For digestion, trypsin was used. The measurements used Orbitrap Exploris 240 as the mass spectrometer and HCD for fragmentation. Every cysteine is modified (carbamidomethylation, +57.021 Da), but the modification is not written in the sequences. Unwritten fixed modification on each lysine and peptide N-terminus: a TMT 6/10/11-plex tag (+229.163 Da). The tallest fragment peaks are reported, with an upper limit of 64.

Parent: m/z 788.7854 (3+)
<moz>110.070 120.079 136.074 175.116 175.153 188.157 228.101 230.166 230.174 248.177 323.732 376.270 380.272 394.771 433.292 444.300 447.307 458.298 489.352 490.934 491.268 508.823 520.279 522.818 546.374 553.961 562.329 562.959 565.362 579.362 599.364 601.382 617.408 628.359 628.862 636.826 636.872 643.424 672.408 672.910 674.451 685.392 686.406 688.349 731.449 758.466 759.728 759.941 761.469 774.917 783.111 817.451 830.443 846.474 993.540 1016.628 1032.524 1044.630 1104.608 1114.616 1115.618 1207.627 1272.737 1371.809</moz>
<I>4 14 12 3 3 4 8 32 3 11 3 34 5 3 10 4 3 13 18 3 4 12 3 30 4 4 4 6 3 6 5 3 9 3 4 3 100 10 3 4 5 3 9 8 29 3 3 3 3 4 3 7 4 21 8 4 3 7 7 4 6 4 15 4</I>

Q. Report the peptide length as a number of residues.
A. The peptide has 14 residues.

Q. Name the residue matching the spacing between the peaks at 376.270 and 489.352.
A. Measured gap 113.082 versus residue mass 113.084: a match to leucine or isoleucine (L/I).

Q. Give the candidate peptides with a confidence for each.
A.
1. SKLQEIDVFN(deam)NQLK (prob. 0.99)

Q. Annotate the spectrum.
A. y1 = 376.27, y2 = 489.35, y3 = 617.41, y4 = 731.45, y5 = 846.47, y6 = 993.54, y8 = 1207.63, b2 = 674.45, b4^2 = 458.30, b5 = 1044.63, b5^2 = 522.82, b6^2 = 579.36, b7 = 1272.74, b7^2 = 636.87, b8 = 1371.81, b8^2 = 686.41, b9^2 = 759.94, b10^2 = 817.45, b7-NH3^2 = 628.36, prec-NH3^3 = 783.11, immonium F = 120.08, cleaved tag = 230.17, b7-NH3^2 13C = 628.86

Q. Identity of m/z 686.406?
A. At m/z 686.406: b8^2, corresponding to the first 8 residues (SKLQEIDV), charge 2+.

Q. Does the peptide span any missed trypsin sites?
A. After K2; 1 in total.